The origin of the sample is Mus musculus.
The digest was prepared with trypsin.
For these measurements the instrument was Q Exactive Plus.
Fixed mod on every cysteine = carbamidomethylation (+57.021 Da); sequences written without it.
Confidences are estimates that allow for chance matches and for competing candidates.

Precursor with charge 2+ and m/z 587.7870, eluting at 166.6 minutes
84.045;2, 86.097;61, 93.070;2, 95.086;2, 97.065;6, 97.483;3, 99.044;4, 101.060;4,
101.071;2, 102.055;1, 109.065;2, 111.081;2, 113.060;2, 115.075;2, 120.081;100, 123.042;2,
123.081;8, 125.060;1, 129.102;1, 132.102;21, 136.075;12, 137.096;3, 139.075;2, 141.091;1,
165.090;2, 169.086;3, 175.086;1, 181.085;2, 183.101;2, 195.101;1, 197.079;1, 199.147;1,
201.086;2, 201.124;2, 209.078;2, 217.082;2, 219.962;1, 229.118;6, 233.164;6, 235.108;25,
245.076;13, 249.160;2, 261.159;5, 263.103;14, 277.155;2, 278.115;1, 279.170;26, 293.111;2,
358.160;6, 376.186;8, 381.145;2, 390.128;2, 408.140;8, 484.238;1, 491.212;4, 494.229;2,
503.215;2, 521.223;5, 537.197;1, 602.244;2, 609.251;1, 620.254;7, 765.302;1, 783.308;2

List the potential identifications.
1. DFLDEYIFL, very strong

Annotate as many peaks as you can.
120.081 -> imm F, 86.097 -> imm L/I, 279.170 -> y2, 235.108 -> a2, 132.102 -> y1, 263.103 -> b2, 245.076 -> internal DE, 136.075 -> imm Y, 408.140 -> internal DEY, 376.186 -> b3, 620.254 -> b5, 358.160 -> internal LDE, 229.118 -> internal LD, 521.223 -> internal LDEY, 261.159 -> y2-H2O, 491.212 -> b4, 390.128 -> internal DEY-H2O, 84.045 -> imm E-H2O, 293.111 -> internal EY, 217.082 -> internal DE-CO, 249.160 -> internal YI-CO, 277.155 -> internal YI, 201.124 -> internal LD-CO, 602.244 -> b5-H2O, 783.308 -> b6, 765.302 -> b6-H2O, 102.055 -> imm E